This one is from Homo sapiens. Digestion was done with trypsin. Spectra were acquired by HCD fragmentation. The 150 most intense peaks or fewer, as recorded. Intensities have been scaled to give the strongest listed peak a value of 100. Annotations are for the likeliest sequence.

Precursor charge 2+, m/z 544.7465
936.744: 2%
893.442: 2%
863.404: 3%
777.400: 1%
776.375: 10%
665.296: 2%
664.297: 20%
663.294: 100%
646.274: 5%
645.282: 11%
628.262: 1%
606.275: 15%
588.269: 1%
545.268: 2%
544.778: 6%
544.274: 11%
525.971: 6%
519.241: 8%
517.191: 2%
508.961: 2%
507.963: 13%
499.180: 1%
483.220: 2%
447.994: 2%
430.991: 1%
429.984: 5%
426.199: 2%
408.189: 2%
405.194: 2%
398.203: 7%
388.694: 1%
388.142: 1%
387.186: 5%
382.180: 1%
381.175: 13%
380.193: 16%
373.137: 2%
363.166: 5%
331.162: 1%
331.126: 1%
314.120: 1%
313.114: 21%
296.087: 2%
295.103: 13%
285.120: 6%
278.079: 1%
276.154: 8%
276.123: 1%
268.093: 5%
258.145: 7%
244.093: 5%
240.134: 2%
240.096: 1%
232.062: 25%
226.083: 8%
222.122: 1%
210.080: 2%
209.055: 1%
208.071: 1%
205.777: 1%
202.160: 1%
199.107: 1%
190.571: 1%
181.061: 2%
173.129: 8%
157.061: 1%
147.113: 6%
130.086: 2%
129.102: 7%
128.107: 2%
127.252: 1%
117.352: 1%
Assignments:
- 147.11: y1 +K
- 276.15: y2 +E
- 405.19: y3 +E
- 519.24: y4 +N
- 606.28: y5 +S
- 663.29: y6 +G
- 776.38: y7 +L
- 388.69: y7²⁺
- 863.40: y8 +S
- 226.08: b2 +[Gln->pyro-Glu]-QN
- 313.11: b3 +S
- 426.20: b4 +L
- 483.22: b5 +G
- 129.10: y1-H2O
- 130.09: y1-NH3
- 258.15: y2-H2O
- 387.19: y3-H2O
- 588.27: y5-H2O
- 645.28: y6-H2O
- 646.27: y6-NH3
- 208.07: b2-H2O
- 209.06: b2-NH3
- 295.10: b3-H2O
- 296.09: b3-NH3
- 408.19: b4-H2O
- 285.12: a3
- 398.20: a4
- 244.09: internal NE
- 331.13: internal SNE
- 373.14: internal NEE
- 314.12: b3 M+1
- 664.30: y6 M+1
- 665.30: y6 M+2
Call: [Gln->pyro-Glu]-QNSLGSNEEK - firm, 99%
Formula: C43H69N13O20
Mass error: +0.2 ppm
Intensity explained: 66%
Protein match: WW domain-binding protein 4 (WBP4, O75554)
Residues: 275-284
Protein's organism: Homo sapiens
Measured neutral mass: 1087.478 Da